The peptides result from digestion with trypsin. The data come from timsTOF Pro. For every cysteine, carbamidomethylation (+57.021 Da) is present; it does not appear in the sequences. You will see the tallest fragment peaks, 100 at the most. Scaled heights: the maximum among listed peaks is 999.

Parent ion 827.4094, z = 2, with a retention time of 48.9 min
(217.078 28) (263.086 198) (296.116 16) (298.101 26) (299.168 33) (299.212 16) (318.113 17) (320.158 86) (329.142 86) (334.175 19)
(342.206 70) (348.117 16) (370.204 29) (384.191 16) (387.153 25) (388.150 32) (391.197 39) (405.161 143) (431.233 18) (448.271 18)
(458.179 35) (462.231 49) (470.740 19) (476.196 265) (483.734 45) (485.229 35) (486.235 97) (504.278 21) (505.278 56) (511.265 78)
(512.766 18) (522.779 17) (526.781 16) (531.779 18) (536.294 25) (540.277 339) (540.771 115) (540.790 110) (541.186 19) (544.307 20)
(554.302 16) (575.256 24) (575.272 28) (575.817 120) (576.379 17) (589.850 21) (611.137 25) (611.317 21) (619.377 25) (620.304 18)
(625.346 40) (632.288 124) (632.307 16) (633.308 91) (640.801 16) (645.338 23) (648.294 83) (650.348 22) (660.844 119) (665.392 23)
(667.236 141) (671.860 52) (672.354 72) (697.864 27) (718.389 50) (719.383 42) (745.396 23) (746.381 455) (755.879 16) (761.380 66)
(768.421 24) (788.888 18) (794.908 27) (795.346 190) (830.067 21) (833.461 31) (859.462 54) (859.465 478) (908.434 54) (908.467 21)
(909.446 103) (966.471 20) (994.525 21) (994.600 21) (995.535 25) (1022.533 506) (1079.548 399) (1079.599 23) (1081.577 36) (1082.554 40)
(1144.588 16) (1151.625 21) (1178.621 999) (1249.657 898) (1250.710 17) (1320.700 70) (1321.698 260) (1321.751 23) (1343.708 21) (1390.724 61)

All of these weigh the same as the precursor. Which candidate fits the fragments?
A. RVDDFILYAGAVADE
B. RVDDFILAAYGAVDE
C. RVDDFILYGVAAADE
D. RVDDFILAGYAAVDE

C, peptide RVDDFILYGVAAADE. Matched fragment ions of the b and y series: 12 for A, 8 for B, 18 for C and 8 for D.

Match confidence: very high, 99%
Annotated peaks:
m/z 263.086: y2
m/z 320.158: internal YGV
m/z 329.142: internal AAAD
m/z 334.175: internal LYG
m/z 387.153: y4-H2O
m/z 391.197: internal YGVA
m/z 405.161: y4
m/z 476.196: y5
m/z 486.235: b4
m/z 540.277: b9(2+)
m/z 575.272: y6
m/z 632.288: y7
m/z 633.308: b5
m/z 660.844: b12(2+)
m/z 718.389: a6
m/z 746.381: b6
m/z 795.346: y8
m/z 859.465: b7
m/z 908.434: y9
m/z 1022.533: b8
m/z 1079.548: b9
m/z 1178.621: b10
m/z 1249.657: b11
m/z 1320.700: b12